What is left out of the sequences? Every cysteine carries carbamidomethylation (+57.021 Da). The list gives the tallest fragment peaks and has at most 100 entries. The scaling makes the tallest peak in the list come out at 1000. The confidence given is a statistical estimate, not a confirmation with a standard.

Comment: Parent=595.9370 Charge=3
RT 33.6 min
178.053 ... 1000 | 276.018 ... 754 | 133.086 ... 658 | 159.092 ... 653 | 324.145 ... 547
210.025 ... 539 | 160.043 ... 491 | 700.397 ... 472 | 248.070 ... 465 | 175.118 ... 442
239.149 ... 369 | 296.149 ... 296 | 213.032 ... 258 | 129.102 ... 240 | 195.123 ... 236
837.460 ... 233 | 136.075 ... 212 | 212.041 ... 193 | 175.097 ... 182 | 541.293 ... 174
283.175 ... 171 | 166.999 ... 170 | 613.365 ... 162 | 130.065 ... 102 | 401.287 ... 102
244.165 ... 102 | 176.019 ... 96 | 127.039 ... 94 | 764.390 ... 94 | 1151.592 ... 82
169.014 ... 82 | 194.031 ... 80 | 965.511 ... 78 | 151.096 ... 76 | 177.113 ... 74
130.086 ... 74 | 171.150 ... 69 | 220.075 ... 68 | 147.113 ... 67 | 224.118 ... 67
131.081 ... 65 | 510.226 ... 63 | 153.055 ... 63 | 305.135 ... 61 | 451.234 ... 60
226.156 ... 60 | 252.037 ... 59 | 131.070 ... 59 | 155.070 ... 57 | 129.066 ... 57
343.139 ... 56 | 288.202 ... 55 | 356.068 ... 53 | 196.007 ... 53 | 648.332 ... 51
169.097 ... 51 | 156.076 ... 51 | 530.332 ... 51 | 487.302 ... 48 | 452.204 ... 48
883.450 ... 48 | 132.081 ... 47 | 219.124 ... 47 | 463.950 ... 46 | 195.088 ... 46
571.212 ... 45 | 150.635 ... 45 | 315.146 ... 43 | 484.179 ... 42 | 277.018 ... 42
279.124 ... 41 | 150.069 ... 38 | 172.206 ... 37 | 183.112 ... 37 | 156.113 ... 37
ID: SCWHWQHSM[Oxidation]EILR 0.99
Mods: oxidation on M9 | Calculated mass: 1784.7875 Da | Cleavages seen: 8 of 12 | Measured neutral mass: 1784.789 Da | Stretches of unproven order: S1-C2, W3-H4, W5-Q6, S8-M9
Peak labels:
immonium W 159.092
y1 175.118
a2 220.075
b2 248.070
y2 288.202
y3 401.287
y7^2 451.234
y4 530.332
b4 571.212
y5-CH4SO 613.365
y6-CH4SO 700.397
y6 764.390
y7-CH4SO 837.460
y7-H2O 883.450
y8-CH4SO 965.511
y9-CH4SO 1151.592

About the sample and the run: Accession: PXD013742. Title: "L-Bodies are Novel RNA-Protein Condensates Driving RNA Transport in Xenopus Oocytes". Sample origin: Xenopus laevis. Cleaved with trypsin. The instrument used was Q Exactive.